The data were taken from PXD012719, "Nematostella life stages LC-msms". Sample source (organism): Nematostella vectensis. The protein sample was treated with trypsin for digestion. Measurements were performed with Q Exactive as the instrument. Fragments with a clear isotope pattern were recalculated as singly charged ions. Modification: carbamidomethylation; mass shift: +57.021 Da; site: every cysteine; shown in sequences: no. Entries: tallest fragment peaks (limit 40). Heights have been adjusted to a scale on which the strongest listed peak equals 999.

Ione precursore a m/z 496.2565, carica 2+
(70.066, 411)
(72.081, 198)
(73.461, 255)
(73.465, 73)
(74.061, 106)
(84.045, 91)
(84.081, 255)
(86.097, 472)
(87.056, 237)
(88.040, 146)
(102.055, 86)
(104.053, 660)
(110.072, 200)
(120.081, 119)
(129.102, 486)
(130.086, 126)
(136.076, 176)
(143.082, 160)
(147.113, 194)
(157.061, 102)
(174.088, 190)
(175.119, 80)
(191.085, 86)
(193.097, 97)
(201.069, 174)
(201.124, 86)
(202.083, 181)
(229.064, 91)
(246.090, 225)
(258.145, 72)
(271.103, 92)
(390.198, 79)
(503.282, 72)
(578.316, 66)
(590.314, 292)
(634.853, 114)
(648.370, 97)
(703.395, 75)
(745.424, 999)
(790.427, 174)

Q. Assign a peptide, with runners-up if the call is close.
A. NSSISLNEK (99%)

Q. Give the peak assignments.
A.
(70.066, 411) none
(72.081, 198) none
(73.461, 255) none
(73.465, 73) none
(74.061, 106) none
(84.045, 91) E-H2O immonium
(84.081, 255) K-NH3 immonium
(86.097, 472) L/I immonium
(87.056, 237) a1
(88.040, 146) none
(102.055, 86) E immonium
(104.053, 660) none
(110.072, 200) none
(120.081, 119) none
(129.102, 486) y1-H2O
(130.086, 126) y1-NH3
(136.076, 176) none
(143.082, 160) none
(147.113, 194) y1
(157.061, 102) none
(174.088, 190) a2
(175.119, 80) none
(191.085, 86) none
(193.097, 97) none
(201.069, 174) none
(201.124, 86) none
(202.083, 181) b2
(229.064, 91) none
(246.090, 225) none
(258.145, 72) y2-H2O
(271.103, 92) b3-H2O
(390.198, 79) y3
(503.282, 72) y4
(578.316, 66) none
(590.314, 292) y5
(634.853, 114) none
(648.370, 97) none
(703.395, 75) y6
(745.424, 999) none
(790.427, 174) y7

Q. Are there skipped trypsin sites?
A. No site was missed.

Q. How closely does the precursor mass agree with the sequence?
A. Compared with the calculated m/z (496.2564), the error amounts to +0.3 ppm.

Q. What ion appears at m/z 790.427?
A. mz=790.427; ion=y7; description=the last 7 residues (SISLNEK), charge 1+